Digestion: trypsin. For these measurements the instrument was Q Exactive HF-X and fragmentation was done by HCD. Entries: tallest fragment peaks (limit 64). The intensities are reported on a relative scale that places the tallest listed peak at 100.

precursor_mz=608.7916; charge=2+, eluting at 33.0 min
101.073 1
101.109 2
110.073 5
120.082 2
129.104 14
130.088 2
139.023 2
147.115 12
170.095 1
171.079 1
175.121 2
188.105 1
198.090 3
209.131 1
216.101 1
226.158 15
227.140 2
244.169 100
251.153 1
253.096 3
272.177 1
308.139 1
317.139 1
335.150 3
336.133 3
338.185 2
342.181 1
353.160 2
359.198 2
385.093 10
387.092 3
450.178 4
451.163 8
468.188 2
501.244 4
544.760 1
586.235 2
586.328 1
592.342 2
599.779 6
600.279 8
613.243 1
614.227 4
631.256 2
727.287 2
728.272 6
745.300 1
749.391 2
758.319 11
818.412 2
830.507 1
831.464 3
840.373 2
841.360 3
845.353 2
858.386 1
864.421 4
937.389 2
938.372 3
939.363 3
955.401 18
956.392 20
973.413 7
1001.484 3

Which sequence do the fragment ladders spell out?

Precursor m/z 608.7916 at 2+ works out to 1215.569 Da neutral mass.

y ions read from the C-terminal end; the starting point is water plus a proton (19.018):
y1 147.115: +128.097 = K
y2 244.169: +97.054 = P
y3 359.198: +115.029 = D
y5 586.328: +227.130 = a gap that fits A + R, or L/I + N, or Q + V (order open)
y6 749.391: +163.063 = Y
y7 864.421: +115.030 = D
y8 1001.484: +137.063 = H
Last y ion to MH+: 215.09 = a gap that fits N + T, or Q + S (order open)

b ladder (N-terminus first), start = proton (1.007):
b2 216.101: +215.094 = a gap that fits N + T, or Q + S (order open)
b3 353.160: +137.059 = H
b4 468.188: +115.028 = D
b5 631.256: +163.068 = Y
b6 745.300: +114.044 = N
b7 858.386: +113.086 = L/I
b8 973.413: +115.027 = D
How far from the last b ion to MH+ minus water? 225.15 = a gap that fits K + P (order open)

Sequence with mass gaps: [215.094]HDYNLDPK. L stands for leucine or isoleucine, which have the same mass.

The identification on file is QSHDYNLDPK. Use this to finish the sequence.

215.094 Da is QS, whose residues add up to 215.091.
The whole peptide comes to 1215.552 Da, against 1215.569 measured.

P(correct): 0.99
Assignments: 147.115 = y1, 244.169 = y2, 359.198 = y3, 586.328 = y5, 749.391 = y6, 864.421 = y7, 1001.484 = y8, 501.244 = y8++, 544.760 = y9++, 216.101 = b2, 353.160 = b3, 468.188 = b4, 631.256 = b5, 745.300 = b6, 858.386 = b7, 973.413 = b8, 129.104 = y1-H2O, 130.088 = y1-NH3, 226.158 = y2-H2O, 227.140 = y2-NH3, 198.090 = b2-H2O, 335.150 = b3-H2O, 336.133 = b3-NH3, 450.178 = b4-H2O, 451.163 = b4-NH3, 613.243 = b5-H2O, 614.227 = b5-NH3, 727.287 = b6-H2O, 728.272 = b6-NH3, 840.373 = b7-H2O, 841.360 = b7-NH3, 955.401 = b8-H2O, 956.392 = b8-NH3, 101.073 = a1, 188.105 = a2, 600.279 = prec-NH3++, 253.096 = HD internal, 101.109 = Imm-K, 110.073 = Imm-H